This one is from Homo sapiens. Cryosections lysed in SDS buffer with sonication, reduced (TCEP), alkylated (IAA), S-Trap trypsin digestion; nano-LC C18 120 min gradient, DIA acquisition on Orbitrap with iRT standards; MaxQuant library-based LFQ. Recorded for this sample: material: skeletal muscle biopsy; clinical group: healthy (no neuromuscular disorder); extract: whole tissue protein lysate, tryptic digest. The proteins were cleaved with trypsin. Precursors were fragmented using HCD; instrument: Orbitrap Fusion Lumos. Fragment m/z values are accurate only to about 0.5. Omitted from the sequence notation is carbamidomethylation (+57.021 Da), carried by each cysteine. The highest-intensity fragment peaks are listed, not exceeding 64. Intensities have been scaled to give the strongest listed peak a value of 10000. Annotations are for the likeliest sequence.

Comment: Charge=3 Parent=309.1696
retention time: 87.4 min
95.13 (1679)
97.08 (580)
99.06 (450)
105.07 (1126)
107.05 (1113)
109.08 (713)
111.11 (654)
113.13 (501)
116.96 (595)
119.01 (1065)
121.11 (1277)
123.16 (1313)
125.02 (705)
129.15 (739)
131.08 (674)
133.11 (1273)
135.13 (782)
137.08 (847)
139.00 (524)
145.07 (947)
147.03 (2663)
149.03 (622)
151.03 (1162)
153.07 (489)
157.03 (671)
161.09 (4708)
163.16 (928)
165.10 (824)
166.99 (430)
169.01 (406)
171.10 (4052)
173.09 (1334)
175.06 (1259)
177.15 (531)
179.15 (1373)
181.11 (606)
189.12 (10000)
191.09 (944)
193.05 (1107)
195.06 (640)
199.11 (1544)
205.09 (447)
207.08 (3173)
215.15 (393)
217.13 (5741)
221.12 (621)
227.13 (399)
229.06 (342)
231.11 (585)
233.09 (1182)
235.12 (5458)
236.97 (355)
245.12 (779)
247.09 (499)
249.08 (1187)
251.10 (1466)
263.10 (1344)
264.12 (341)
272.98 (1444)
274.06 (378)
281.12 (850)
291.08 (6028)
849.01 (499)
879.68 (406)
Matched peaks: no ion series assigned
Suggested sequence: unknown
Observed mass: 924.487 Da